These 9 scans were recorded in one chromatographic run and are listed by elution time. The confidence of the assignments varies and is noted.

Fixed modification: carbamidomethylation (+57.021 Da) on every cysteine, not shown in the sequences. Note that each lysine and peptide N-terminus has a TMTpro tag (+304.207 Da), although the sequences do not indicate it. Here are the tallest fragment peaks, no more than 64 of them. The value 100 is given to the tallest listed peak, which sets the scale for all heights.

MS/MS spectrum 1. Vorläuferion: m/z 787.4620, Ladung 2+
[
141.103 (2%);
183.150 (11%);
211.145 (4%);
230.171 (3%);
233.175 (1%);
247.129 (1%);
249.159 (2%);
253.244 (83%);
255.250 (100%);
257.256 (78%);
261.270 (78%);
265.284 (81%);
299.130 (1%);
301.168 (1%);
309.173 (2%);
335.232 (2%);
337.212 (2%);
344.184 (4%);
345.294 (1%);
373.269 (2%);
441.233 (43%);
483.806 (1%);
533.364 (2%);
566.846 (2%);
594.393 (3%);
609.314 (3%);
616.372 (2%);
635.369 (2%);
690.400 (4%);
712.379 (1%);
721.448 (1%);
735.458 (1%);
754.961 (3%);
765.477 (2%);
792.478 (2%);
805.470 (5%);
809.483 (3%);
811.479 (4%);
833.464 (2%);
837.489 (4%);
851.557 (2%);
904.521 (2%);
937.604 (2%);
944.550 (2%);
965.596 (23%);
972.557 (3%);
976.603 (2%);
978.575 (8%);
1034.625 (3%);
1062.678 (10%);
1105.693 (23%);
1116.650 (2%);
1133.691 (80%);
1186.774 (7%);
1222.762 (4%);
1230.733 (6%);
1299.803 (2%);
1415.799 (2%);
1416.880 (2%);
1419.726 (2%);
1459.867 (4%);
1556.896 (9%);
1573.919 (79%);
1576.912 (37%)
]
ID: NKNPAPPLD (95%)
Chemical formula: C58[13C]14H118N14[15N]4O20 | Monoisotopic mass: 1572.9121 Da | Precursor neutral mass: 1572.909 Da | Termini: one end was not made by the enzyme
Fragment assignments: 1133.691 = b5, 1573.919 = precursor, 441.233 = y4, 1105.693 = a5, 965.596 = b3, 1230.733 = b6, 344.184 = y3, 609.314 = y6, 851.557 = b2, 1116.650 = b5-NH3, 937.604 = a3, 247.129 = y2

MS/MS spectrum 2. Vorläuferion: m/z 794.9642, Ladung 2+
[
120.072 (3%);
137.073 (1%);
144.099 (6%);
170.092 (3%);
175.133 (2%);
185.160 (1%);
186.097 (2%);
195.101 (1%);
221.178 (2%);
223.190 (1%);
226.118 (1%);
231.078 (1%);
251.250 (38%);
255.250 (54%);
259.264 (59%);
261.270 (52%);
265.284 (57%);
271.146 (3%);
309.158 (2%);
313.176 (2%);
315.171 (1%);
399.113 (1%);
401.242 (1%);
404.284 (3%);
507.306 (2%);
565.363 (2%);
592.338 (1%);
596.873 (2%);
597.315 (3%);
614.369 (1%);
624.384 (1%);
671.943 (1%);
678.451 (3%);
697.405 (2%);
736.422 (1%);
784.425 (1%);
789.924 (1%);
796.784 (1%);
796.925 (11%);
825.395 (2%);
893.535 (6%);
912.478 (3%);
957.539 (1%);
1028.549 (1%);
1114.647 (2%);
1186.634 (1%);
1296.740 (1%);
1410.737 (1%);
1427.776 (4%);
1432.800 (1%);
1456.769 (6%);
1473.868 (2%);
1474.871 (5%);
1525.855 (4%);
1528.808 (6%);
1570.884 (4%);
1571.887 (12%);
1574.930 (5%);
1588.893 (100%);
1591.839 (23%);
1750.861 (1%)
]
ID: YEVSQLKN (50%)
Precursor neutral mass: 1587.914 Da
Fragment assignments: 893.535 = y5, 678.451 = y3, 597.315 = b2, 565.363 = y2

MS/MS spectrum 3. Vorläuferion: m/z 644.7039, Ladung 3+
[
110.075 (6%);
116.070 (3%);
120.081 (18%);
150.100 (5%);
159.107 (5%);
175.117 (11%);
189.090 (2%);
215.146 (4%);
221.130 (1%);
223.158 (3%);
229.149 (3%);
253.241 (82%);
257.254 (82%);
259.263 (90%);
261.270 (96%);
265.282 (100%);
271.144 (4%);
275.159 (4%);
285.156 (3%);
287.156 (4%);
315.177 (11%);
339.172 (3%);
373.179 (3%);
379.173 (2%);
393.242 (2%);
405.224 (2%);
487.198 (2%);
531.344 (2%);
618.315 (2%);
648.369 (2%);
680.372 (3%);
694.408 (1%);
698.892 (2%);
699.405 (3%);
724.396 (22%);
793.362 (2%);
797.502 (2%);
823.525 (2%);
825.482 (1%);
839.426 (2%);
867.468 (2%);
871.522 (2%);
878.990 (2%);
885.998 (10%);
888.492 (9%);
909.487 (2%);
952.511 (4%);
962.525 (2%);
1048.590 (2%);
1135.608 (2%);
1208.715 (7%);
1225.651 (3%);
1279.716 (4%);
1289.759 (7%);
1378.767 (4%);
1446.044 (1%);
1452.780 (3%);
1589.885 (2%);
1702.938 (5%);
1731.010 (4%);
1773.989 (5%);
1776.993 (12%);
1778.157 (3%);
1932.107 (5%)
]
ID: KNEIDSTLTFR (85%)
Chemical formula: C73[13C]14H144N18[15N]4O26 | Monoisotopic mass: 1931.0973 Da | Precursor neutral mass: 1931.090 Da | Termini: one end was not made by the enzyme
Fragment assignments: 724.396 = y6, 120.081 = imm F, 175.117 = y1, 1208.715 = b5, 1932.107 = precursor, 952.511 = y8, 1378.767 = b7-H2O, 698.892 = b7++, 405.224 = y3-H2O, 648.369 = b6++, 839.426 = y7

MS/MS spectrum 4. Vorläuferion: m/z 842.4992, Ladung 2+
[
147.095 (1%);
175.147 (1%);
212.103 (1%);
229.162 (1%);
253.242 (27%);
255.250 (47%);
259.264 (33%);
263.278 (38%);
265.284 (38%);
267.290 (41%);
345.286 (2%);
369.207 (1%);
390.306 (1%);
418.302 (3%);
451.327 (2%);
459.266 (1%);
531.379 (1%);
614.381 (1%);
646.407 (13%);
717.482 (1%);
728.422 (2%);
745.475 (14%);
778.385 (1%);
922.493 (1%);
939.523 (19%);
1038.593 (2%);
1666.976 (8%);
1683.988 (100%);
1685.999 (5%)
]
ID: LLDVPNNYK (90%)
Chemical formula: C65[13C]14H128N14[15N]4O21 | Monoisotopic mass: 1682.9853 Da | Precursor neutral mass: 1682.984 Da | Termini: one end was not made by the enzyme
Fragment assignments: 1683.988 = precursor, 939.523 = y5, 745.475 = b4, 646.407 = b3, 418.302 = b1, 451.327 = y1, 1038.593 = y6, 728.422 = y3, 390.306 = a1, 717.482 = a4, 614.381 = y2, 922.493 = y5-NH3, 531.379 = b2

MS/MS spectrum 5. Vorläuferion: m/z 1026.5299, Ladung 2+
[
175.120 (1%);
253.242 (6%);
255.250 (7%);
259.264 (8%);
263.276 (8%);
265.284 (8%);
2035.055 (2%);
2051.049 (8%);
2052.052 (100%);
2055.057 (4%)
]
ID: TDCPTSGVVGLVNCLR (60%)
Precursor neutral mass: 2051.045 Da
Fragment assignments: 2052.052 = precursor, 175.120 = y1

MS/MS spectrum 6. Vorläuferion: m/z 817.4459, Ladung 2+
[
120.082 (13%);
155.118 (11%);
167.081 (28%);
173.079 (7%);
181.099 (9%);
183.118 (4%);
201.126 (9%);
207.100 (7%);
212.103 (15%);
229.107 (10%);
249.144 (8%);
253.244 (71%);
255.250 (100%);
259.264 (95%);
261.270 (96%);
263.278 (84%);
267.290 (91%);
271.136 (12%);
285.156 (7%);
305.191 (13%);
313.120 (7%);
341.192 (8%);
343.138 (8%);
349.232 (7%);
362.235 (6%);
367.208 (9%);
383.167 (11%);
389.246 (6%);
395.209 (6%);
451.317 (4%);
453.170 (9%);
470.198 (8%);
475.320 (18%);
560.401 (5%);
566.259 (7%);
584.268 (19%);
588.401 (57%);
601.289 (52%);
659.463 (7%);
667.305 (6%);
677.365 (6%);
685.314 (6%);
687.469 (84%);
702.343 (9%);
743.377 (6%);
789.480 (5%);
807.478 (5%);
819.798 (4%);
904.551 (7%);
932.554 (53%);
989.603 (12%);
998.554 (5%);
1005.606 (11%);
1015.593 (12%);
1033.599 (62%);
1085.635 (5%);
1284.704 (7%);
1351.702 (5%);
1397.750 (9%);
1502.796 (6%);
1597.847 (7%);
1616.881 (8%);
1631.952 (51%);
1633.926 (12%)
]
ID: GILVMNTPNGNSL (99%)
Chemical formula: C64[13C]7H121N17[15N]2O22S | Monoisotopic mass: 1632.8830 Da | Precursor neutral mass: 1632.877 Da | Termini: one end was not made by the enzyme
Fragment assignments: 687.469 = b4, 1033.599 = b7, 588.401 = b3, 932.554 = b6, 601.289 = y6, 584.268 = y6-NH3, 475.320 = b2, 1015.593 = b7-H2O, 1005.606 = a7, 383.167 = int PNGN, 702.343 = y7, 1397.750 = b11-H2O, 201.126 = y2-H2O, 470.198 = int PNGNS, 1284.704 = b10-NH3, 362.235 = b1, 1502.796 = b12, 685.314 = y7-NH3, 560.401 = a3

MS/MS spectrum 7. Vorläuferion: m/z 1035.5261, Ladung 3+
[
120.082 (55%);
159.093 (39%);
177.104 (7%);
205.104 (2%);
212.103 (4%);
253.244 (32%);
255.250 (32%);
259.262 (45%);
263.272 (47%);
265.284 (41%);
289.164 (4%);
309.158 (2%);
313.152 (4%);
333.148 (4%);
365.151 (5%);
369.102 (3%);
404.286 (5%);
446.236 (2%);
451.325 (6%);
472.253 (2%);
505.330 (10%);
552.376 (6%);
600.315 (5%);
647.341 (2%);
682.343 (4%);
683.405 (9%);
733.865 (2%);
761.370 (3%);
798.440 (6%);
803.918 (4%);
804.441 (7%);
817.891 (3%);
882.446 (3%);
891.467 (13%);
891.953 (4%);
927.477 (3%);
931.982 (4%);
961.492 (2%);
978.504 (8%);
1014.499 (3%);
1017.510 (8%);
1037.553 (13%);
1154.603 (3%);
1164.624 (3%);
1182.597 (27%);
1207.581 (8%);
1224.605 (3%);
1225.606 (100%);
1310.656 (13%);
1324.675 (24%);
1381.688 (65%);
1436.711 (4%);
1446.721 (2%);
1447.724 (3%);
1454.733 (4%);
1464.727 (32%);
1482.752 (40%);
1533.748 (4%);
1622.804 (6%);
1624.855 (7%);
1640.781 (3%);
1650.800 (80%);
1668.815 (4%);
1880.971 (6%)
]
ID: VTPSDSSGFQATWIVP[+15.9949]N[-17.0265]SEDMTK (40%)
Precursor neutral mass: 3103.556 Da
Fragment assignments: 1650.800 = b13-H2O, 1381.688 = b11, 120.082 = imm F, 1482.752 = b12, 159.093 = imm W, 1464.727 = b12-H2O, 1182.597 = b9, 1310.656 = b10, 891.467 = b6, 505.330 = b2, 683.405 = y3, 978.504 = b7, 1017.510 = b8-H2O, 804.441 = b5, 1622.804 = y11, 451.325 = y1, 798.440 = y4, 1880.971 = b15, 404.286 = b1, 1668.815 = b13, 1436.711 = y10, 1154.603 = a9, 1014.499 = y6, 927.477 = y5, 472.253 = int ATWI

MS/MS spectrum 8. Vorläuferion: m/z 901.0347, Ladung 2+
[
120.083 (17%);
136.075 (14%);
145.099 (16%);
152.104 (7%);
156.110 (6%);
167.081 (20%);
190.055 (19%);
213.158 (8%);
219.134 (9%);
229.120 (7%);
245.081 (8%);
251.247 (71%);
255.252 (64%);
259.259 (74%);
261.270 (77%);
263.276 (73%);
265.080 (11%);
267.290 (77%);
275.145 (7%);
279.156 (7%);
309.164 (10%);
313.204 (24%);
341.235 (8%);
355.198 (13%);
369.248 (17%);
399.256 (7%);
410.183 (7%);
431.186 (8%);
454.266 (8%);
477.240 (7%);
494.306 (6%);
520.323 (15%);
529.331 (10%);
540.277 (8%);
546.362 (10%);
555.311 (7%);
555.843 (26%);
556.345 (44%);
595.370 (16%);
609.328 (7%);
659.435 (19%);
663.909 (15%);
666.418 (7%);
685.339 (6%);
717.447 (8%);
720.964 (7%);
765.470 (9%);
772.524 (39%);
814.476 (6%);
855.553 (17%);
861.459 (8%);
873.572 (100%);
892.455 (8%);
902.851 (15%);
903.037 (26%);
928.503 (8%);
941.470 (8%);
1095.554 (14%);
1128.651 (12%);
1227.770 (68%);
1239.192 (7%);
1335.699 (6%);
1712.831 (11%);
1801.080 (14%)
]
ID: QLLLTPSAVVIVED (55%)
Precursor neutral mass: 1800.055 Da
Fragment assignments: 873.572 = b5, 1227.770 = b9, 772.524 = b4, 659.435 = b3, 855.553 = b5-H2O, 355.198 = int PSAV, 529.331 = b2-NH3, 546.362 = b2, 928.503 = y9, 454.266 = int PSAVV, 245.081 = y2-H2O

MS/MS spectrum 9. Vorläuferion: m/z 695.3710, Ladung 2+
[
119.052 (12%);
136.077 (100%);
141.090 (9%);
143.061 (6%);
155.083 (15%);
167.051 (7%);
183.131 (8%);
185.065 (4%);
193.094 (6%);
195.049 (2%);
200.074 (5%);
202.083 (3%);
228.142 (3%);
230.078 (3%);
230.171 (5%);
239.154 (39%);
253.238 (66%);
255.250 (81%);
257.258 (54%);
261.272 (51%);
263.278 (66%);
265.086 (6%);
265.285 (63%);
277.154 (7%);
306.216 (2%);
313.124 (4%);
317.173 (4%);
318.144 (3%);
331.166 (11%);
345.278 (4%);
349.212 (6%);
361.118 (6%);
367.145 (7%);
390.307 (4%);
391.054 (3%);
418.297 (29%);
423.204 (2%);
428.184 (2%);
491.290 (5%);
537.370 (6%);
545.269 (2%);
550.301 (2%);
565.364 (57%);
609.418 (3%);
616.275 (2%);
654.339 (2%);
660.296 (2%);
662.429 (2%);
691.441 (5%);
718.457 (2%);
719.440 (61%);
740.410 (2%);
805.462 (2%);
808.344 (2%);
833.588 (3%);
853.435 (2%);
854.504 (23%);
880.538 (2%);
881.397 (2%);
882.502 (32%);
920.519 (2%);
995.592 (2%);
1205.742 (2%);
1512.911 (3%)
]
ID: LFPGYLNDF (98%)
Chemical formula: C62[13C]7H97N11[15N]2O17 | Monoisotopic mass: 1388.7301 Da | Precursor neutral mass: 1388.727 Da | Termini: one end was not made by the enzyme
Fragment assignments: 136.077 = imm Y, 719.440 = b4, 565.364 = b2, 882.502 = b5, 418.297 = b1, 854.504 = a5, 537.370 = a2, 691.441 = a4, 390.307 = a1, 318.144 = int PGY, 995.592 = b6, 660.296 = int PGYLND, 808.344 = y7-NH3, 545.269 = int PGYLN

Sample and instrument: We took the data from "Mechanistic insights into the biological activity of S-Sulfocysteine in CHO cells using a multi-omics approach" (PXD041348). Derived from Cricetulus griseus. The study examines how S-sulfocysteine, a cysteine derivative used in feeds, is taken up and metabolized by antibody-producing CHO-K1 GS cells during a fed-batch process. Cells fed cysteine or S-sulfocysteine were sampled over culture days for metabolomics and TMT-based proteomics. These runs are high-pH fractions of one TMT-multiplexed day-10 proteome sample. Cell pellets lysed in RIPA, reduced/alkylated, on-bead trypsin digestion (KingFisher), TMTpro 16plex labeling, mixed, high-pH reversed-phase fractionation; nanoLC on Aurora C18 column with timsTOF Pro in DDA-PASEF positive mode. Sample details: run type: fraction series; strain: CHO-K1 GS; material: cells; extract: tryptic peptides, high pH reversed-phase fraction; fraction: fraction 3. The proteins underwent trypsin digestion. Mass spectrometer: timsTOF Pro.